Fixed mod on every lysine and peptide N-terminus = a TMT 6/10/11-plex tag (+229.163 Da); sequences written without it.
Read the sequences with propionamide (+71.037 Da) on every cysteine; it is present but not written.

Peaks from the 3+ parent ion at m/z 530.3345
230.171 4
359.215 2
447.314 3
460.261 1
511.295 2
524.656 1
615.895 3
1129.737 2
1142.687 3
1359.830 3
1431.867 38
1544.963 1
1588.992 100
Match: ETPLKDAK
Match probability: 90%
Matched intensity: 73%
Backbone bonds with an ion: 3 of 7
Organism: Mus musculus
Precursor neutral mass: 1587.982 Da
Ion assignments:
| m/z | ion |
|---|---|
| 1588.992 | parent |
| 230.171 | whole tag |
| 447.314 | y2 |
| 615.895 | y7^2 |
| 1142.687 | b6 |
| 359.215 | b1 |
| 1129.737 | y6 |
| 460.261 | b2 |
| 524.656 | parent-NH3^3 |

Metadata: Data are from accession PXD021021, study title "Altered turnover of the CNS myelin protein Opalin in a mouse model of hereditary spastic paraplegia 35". The sample originates from Mus musculus. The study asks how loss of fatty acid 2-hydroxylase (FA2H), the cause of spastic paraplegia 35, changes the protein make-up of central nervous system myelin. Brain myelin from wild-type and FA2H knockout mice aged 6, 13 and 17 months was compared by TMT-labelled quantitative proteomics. Sample details: material: brain myelin; mixed conditions: wild type and FA2H knockout at 6, 13 and 17 months. Proteolysis was carried out with trypsin. The instrument used was LTQ Orbitrap Velos. Fragments with a clear isotope pattern were recalculated as singly charged ions.